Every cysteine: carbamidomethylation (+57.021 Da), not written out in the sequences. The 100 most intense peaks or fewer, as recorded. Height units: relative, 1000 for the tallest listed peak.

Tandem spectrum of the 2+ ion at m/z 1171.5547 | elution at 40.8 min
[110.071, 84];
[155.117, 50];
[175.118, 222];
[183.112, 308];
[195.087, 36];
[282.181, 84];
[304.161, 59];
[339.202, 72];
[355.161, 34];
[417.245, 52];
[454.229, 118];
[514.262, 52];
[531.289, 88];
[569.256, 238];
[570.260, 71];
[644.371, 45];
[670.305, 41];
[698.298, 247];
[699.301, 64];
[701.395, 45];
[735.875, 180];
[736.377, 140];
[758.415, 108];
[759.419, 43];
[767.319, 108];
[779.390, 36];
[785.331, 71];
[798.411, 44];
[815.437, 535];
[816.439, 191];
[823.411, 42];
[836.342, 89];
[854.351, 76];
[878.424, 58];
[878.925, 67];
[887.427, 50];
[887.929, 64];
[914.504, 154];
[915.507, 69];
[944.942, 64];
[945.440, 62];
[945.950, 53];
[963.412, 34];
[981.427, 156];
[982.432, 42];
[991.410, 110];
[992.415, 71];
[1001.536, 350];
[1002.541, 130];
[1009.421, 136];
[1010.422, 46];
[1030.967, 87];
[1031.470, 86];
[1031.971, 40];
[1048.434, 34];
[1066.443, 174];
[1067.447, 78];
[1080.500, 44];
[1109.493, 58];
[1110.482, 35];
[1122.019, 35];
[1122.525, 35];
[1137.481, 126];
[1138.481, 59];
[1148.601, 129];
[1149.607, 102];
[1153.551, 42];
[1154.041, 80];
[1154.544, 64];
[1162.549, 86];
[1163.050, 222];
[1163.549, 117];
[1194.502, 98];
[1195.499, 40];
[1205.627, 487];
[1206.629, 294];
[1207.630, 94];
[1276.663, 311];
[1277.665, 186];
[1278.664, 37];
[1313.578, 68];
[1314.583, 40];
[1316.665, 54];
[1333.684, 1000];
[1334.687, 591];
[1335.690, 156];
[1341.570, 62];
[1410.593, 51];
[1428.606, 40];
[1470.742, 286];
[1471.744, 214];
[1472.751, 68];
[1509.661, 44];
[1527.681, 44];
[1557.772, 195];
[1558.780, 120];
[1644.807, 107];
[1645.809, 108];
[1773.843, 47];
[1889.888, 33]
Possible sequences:
1) [Delta:H(2)C(2)]-VGVGDDESSHGAGFSVGGGINLER 80%
Neutral mass: 2341.095 Da
Labelled peaks:
110.071,imm H
155.117,a2
175.118,y1
183.112,b2
195.087,internal HG
282.181,b3
304.161,y2
339.202,b4
417.245,y3
454.229,b5
514.262,y4-NH3
531.289,y4
569.256,b6
570.260,b6 isotope
644.371,y5
670.305,a7
698.298,b7
699.301,b7 isotope
701.395,y6
735.875,y15^2+
736.377,y15^2+ isotope
758.415,y7
759.419,y7 isotope
767.319,b8-H2O
779.390,y16^2+
785.331,b8
798.411,y8-NH3
815.437,y8
816.439,y8 isotope
854.351,b9-H2O
878.424,y18-H2O^2+
878.925,y18-H2O^2+ isotope
887.427,y18^2+
887.929,y18^2+ isotope
914.504,y9
915.507,y9 isotope
944.942,y19^2+
945.440,y19^2+ isotope
945.950,y19^2+ 2nd isotope
981.427,a10
982.432,a10 isotope
991.410,b10-H2O
992.415,b10-H2O isotope
1001.536,y10
1002.541,y10 isotope
1009.421,b10
1010.422,b10 isotope
1030.967,y21^2+
1031.470,y21^2+ isotope
1031.971,y21^2+ 2nd isotope
1048.434,b11-H2O
1066.443,b11
1067.447,b11 isotope
1080.500,y22^2+
1137.481,b12
1138.481,b12 isotope
1148.601,y11
1149.607,y11 isotope
1162.549,precursor-H2O^2+
1163.050,precursor-NH3^2+
1163.549,precursor-NH3^2+ isotope
1194.502,b13
1195.499,b13 isotope
1205.627,y12
1206.629,y12 isotope
1207.630,y12 2nd isotope
1276.663,y13
1277.665,y13 isotope
1278.664,y13 2nd isotope
1313.578,a14
1314.583,a14 isotope
1316.665,y14-NH3
1333.684,y14
1334.687,y14 isotope
1335.690,y14 2nd isotope
1341.570,b14
1410.593,b15-H2O
1428.606,b15
1470.742,y15
1471.744,y15 isotope
1472.751,y15 2nd isotope
1509.661,b16-H2O
1527.681,b16
1557.772,y16
1558.780,y16 isotope
1644.807,y17
1645.809,y17 isotope
1773.843,y18

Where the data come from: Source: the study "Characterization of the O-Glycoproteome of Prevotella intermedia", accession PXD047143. The sample comes from Prevotella intermedia ATCC 25611 = DSM 20706. The protease here was trypsin. The experiment used Orbitrap Fusion Lumos as its mass spectrometer.